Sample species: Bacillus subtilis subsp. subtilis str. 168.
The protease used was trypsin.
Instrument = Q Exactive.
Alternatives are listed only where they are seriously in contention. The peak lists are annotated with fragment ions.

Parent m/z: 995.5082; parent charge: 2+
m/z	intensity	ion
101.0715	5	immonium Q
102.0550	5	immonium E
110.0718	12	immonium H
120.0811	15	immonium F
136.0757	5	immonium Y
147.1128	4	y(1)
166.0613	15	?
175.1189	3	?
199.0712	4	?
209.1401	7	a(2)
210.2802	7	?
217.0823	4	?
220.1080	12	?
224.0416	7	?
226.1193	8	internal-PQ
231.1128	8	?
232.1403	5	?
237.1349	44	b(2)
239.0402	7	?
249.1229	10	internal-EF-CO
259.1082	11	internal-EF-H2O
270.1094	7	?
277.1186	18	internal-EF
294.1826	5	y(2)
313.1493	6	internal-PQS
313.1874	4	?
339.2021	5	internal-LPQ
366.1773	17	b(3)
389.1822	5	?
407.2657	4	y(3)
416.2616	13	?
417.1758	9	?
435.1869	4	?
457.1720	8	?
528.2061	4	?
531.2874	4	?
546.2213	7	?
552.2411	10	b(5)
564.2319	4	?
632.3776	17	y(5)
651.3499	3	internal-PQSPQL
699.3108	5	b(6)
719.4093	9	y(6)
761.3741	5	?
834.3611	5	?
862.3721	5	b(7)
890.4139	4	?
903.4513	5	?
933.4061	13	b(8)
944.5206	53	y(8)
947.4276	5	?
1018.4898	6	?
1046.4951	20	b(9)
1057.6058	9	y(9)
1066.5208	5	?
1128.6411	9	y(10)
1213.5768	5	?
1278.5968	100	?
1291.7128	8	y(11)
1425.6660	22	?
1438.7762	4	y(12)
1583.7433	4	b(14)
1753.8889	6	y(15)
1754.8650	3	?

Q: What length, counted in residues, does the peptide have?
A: It has 17 residues.

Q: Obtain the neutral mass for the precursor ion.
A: (m/z − 1.00728) × 2 = 1989.002 Da.

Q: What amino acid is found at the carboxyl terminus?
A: Lysine, i.e. K.

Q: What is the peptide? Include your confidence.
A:
1. VHEGEFYALPQSPQLFK | 99%

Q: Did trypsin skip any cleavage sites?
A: The peptide contains none.

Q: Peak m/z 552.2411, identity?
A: The peak at m/z 552.2411 comes from b(5), that is, the first 5 residues (VHEGE), charge 1+.

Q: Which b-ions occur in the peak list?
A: b2, b3, b5, b6, b7, b8, b9 and b14.

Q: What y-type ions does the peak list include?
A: y1, y2, y3, y5, y6, y8, y9, y10, y11, y12 and y15.